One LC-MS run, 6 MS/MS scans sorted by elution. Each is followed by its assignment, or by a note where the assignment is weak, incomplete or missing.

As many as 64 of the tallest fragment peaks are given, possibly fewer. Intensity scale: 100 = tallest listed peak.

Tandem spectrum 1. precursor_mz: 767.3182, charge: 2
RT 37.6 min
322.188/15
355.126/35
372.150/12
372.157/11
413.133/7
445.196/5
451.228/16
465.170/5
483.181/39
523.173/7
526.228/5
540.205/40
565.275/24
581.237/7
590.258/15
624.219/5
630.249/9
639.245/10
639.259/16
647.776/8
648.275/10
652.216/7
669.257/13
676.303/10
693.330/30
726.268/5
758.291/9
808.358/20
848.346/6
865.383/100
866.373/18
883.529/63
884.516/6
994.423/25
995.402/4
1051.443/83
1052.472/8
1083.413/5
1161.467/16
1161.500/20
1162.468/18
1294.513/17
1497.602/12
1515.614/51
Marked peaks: 322.188 = y2, 451.228 = y3, 565.275 = y4, 693.330 = y5, 808.358 = y6, 865.383 = y7, 994.423 = y8, 1051.443 = y9, 526.228 = y9(2+), 590.258 = y10(2+), 1294.513 = y11, 647.776 = y11(2+), 355.126 = b4, 483.181 = b5, 540.205 = b6, 669.257 = b7, 726.268 = b8, 1083.413 = b11, 676.303 = y5-17, 848.346 = y7-17, 1161.500 = y10-18, 1162.468 = y10-17, 639.259 = y11-17(2+), 465.170 = b5-18, 523.173 = b6-17, 652.216 = b7-17, 372.150 = internal-QNE, 648.275 = y11(2+)+i
Best match: AN(-17.03)ADQGEGDQNEFR 70%; something unlisted 30%

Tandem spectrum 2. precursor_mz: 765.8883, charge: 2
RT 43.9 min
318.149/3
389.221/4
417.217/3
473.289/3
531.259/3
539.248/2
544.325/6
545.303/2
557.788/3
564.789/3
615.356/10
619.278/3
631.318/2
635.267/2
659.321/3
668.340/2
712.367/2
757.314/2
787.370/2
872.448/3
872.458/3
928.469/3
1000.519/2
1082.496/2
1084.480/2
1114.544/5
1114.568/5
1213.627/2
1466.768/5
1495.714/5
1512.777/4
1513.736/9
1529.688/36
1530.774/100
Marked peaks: 473.289 = y4, 544.325 = y5, 615.356 = y6, 872.458 = y8, 1000.519 = y9, 1114.568 = y10, 557.788 = y10(2+), 1213.627 = y11, 318.149 = b3, 417.217 = b4, 531.259 = b5, 659.321 = b6, 787.370 = b7, 389.221 = a4, 1530.774 = precursor
Best match: M(+15.99)GLVNQQEAAQAVR 99%
Theoretical neutral mass: 1529.7620 Da
Residues the ladder does not order: M1-L3, Q11-R14

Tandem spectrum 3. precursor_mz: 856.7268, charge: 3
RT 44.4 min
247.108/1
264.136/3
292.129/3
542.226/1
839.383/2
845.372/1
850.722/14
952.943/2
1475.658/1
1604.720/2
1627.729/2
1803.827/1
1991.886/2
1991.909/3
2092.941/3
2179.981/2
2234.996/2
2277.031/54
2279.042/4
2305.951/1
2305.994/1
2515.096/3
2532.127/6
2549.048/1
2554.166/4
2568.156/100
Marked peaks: 839.383 = y7, 1803.827 = y17, 952.943 = y18(2+), 1991.886 = y19, 2092.941 = y20, 2277.031 = y22, 292.129 = b2, 2179.981 = b21, 1475.658 = y14-17, 264.136 = a2, 850.722 = precursor-18(3+), 2568.156 = precursor
Best match: QYPSTSTT(-18.01)VEGHTDSVGTDAYNQK 10%; QYPSTSTTVEGHT(-18.01)DSVGTDAYNQK 5%; QYPSTSTTVEGHTD(-18.01)SVGTDAYNQK 5%; QYPSTSTTVEGHTDS(-18.01)VGTDAYNQK 5%; something unlisted 75%

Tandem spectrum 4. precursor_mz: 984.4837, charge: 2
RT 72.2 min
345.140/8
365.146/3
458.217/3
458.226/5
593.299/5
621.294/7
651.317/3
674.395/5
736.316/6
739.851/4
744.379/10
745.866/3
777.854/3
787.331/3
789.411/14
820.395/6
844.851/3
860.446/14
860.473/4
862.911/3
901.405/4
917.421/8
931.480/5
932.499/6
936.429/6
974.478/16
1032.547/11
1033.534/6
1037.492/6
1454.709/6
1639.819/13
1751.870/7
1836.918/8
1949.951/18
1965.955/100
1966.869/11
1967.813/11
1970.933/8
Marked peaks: 674.395 = y6, 789.411 = y7, 860.446 = y8, 931.480 = y9, 1032.547 = y10, 1751.870 = y16, 345.140 = b3, 458.226 = b4, 621.294 = b5, 736.316 = b6, 936.429 = b8, 1037.492 = b9
Best match: TDQIYDSITAAN(+0.98)GSLIER 98%
Theoretical neutral mass: 1966.9484 Da
Residues the ladder does not order: T1-D2, S7-I8, G13-R18

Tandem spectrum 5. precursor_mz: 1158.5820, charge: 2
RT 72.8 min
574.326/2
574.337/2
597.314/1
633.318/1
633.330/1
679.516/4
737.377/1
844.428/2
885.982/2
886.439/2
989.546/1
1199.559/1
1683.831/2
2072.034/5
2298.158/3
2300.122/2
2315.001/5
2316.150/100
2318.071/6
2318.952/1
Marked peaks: 574.326 = y5, 989.546 = y10, 1683.831 = y16, 2072.034 = y20, 633.330 = b6, 844.428 = b8, 1199.559 = b11, 2316.150 = precursor
Best match: MLSLTSPNPEEQGTSGITNALR 90%
Theoretical neutral mass: 2315.1427 Da
Residues the ladder does not order: M1-L2, S3-S6, P7-N8, P9-E11, G13-I17, T18-R22

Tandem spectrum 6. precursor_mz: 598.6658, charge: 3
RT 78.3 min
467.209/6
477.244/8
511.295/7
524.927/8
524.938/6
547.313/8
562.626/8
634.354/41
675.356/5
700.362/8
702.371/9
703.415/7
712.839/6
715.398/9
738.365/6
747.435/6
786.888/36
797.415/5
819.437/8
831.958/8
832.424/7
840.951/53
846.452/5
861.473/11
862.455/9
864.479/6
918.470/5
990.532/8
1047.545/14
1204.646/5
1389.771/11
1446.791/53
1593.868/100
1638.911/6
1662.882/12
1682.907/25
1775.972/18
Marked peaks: 634.354 = y6, 747.435 = y7, 862.455 = y8, 990.532 = y10, 1204.646 = y12, 1389.771 = y13, 1446.791 = y14, 1593.868 = y15, 840.951 = y16(2+), 703.415 = b6, 861.473 = b8, 1047.545 = b10, 715.398 = y14-17(2+), 1662.882 = y16-18, 831.958 = y16-18(2+), 832.424 = y16-17(2+), 477.244 = internal-SFGK(+57.02)
Best match: LSFGK(+57.02)LTGADLSFGPVK 80%; something unlisted 20%

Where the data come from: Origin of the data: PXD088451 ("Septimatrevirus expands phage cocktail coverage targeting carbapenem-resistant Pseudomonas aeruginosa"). Proteins extracted in SDT buffer at 95°C, FASP digestion with trypsin, peptides extracted with formic acid/acetonitrile into PEG-preloaded vials; nanoLC (RSLC, 2-column, 108 min) DDA on timsTOF HT. The peptides result from digestion with trypsin. Run on timsTOF HT.